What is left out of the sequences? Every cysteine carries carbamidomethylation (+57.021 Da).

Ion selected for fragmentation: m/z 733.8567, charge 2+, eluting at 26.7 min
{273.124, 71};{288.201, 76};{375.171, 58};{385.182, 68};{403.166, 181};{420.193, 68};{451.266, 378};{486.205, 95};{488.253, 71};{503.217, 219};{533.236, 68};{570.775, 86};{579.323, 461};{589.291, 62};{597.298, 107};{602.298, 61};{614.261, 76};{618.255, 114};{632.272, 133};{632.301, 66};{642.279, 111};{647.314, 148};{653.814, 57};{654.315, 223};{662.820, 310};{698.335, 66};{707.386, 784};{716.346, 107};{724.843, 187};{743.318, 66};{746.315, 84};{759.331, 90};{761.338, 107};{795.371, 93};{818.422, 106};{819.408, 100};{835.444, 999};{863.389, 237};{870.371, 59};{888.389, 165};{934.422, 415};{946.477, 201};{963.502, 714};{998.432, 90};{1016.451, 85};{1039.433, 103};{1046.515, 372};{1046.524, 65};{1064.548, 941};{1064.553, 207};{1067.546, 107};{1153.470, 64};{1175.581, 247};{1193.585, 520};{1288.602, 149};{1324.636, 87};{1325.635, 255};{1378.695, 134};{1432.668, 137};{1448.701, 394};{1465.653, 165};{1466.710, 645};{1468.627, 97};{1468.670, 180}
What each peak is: 288.201 y_2 | 451.266 y_3 | 579.323 y_4 | 707.386 y_5 | 835.444 y_6 | 963.502 y_7 | 1064.548 y_8 | 1193.585 y_9 | 597.298 y_9++ | 1324.636 y_10 | 662.820 y_10++ | 698.335 y_11++ | 403.166 b_4 | 632.272 b_6 | 888.389 b_8 | 1016.451 b_9 | 818.422 y_6-NH3 | 946.477 y_7-NH3 | 1046.524 y_8-H2O | 1175.581 y_9-H2O | 653.814 y_10-H2O++ | 654.315 y_10-NH3++ | 486.205 b_5-H2O | 614.261 b_6-H2O | 870.371 b_8-H2O | 998.432 b_9-H2O | 375.171 a_4 | 724.843 prec-H2O++ | 1466.710 prec | 385.182 QQQ internal
Candidates: {"AAMETQQQQYLR": "99%"}
Calculated mass: 1465.6984 Da | Error: +0.3 ppm | Bonds covered: 10 of 11 | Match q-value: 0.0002 | Precursor neutral mass: 1465.699 Da | Order not shown by the fragments: L11-R12

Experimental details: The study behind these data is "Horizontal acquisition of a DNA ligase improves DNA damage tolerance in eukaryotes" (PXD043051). The specimen is from Adineta vaga. Sample conditions: material: whole animal soluble protein extract. Proteins were cut into peptides with trypsin. MS/MS acquired on timsTOF Pro.